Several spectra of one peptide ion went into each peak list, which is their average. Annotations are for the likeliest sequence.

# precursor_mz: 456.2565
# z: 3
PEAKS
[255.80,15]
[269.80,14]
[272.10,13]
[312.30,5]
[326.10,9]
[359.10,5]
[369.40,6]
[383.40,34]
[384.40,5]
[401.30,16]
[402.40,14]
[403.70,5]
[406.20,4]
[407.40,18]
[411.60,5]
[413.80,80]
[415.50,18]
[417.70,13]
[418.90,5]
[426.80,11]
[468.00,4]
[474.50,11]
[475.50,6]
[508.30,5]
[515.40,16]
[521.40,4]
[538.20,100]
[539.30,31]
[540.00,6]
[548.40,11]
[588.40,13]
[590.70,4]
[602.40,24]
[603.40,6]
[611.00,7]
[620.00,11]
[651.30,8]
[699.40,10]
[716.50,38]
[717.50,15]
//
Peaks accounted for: 269.80 -> b4^2+ | 272.10 -> b2 | 326.10 -> b5^2+ | 383.40 -> b6^2+ | 401.30 -> b3 | 415.50 -> y7^2+ | 417.70 -> b7-H2O^2+ | 426.80 -> b7^2+ | 515.40 -> y4 | 538.20 -> b4 | 539.30 -> b4 isotope | 548.40 -> y9^2+ | 602.40 -> y5 | 603.40 -> y5 isotope | 611.00 -> b10^2+ | 651.30 -> b5 | 699.40 -> y6-NH3 | 716.50 -> y6 | 717.50 -> y6 isotope
Suggested sequence: RDEHINSLVRK [99%]
PTMs: none
Elemental formula: C57H99N21O18
Monoisotopic mass: 1365.7477 Da
Explained intensity: 63%
Organism: Schizosaccharomyces pombe
Order not fixed by the main ion series: R1-D2, L8-R10

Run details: Taxon: Schizosaccharomyces pombe. Fragmentation was done with CID. Fragment tolerance: 0.5 m/z.